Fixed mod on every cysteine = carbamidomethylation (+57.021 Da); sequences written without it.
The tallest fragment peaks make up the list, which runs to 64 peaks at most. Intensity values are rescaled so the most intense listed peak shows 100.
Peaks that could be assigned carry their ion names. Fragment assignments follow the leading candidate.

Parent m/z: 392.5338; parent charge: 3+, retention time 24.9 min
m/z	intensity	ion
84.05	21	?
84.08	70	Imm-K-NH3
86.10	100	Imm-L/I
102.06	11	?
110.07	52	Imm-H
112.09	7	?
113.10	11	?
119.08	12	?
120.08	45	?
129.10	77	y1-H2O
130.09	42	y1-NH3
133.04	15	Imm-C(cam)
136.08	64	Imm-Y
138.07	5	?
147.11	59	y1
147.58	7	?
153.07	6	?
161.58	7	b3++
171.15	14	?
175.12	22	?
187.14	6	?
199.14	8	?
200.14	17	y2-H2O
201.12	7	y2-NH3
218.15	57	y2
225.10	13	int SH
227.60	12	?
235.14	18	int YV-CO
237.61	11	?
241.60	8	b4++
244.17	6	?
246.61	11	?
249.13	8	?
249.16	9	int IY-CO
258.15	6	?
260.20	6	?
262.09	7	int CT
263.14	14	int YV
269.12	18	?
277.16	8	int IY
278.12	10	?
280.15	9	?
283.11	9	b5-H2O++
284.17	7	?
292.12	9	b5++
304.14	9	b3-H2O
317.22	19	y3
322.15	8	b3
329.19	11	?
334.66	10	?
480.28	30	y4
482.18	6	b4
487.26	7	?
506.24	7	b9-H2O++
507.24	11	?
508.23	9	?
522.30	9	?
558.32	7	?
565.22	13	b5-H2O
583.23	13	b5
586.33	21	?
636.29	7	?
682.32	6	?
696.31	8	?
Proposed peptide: PSHCTIYVAK
ID confidence: 99%
Mods: only the fixed ones; Elemental formula: C52H82N14O15S; Mass error: -0.8 ppm; Explained intensity: 67%; Bonds covered: 7 of 9; Protein match: Leucine--tRNA ligase, cytoplasmic (LARS1, Q9P2J5); Position in protein: 933-942; Order taken from the database: P1-H3

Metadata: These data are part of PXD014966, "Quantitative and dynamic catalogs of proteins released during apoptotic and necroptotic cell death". Organism of origin: Homo sapiens. The proteins underwent trypsin digestion. Spectra were acquired by HCD fragmentation.